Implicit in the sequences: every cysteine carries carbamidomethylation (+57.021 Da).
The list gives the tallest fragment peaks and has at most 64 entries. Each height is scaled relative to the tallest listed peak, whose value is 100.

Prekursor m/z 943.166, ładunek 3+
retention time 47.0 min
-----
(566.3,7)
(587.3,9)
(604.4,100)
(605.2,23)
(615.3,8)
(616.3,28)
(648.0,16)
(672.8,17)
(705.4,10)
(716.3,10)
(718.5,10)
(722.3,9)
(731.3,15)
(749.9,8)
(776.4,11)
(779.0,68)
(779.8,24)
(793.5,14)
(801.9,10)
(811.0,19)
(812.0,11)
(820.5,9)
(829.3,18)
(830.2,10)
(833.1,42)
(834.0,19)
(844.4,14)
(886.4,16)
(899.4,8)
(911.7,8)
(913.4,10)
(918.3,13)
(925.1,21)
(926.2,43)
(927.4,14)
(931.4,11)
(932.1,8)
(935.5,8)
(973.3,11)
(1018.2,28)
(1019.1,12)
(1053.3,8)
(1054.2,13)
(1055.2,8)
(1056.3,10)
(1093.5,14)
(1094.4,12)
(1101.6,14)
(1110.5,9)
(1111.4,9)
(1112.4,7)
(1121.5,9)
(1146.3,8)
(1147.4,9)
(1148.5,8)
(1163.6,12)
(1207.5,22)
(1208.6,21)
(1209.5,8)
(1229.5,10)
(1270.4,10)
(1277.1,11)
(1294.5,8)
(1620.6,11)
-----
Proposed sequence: QVKPVAVAPDGTPASDSPPSPIEAQIQK
Posterior probability: 0.90
Close rivals: none
Elemental formula: C124H203N33O42 | Calculated mass: 2826.4763 Da | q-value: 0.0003 | Precursor neutral mass: 2826.476 Da | Order not shown by the fragments: Q1-V7, P9-D10, G11-T12, P13-D16, P19-S20, A24-I26, Q27-K28
Fragment assignments: 587.3 is y5, 604.4 is y11^2+, 648.0 is y12^2+, 705.4 is y13^2+ or b7-NH3, 716.3 is y6, 722.3 is b7, 776.4 is b8-NH3, 793.5 is b8, 801.9 is b17-H2O^2+, 811.0 is b17^2+, 829.3 is y7, 830.2 is y7 13C, 833.1 is y16^2+, 911.7 is y18^2+, 926.2 is y8, 927.4 is y8 13C, 1018.2 is y20^2+, 1053.3 is y21^2+, 1056.3 is b22^2+, 1093.5 is y10-NH3, 1094.4 is y10-NH3 13C, 1110.5 is y10, 1121.5 is b23^2+, 1146.3 is b12-NH3, 1163.6 is b12, 1207.5 is y11, 1277.1 is b26^2+, 1294.5 is y12, 1620.6 is b17

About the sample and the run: For digestion, trypsin was used. Precursors were fragmented using CID. Low-resolution MS/MS; allow 0.5 m/z on fragment masses.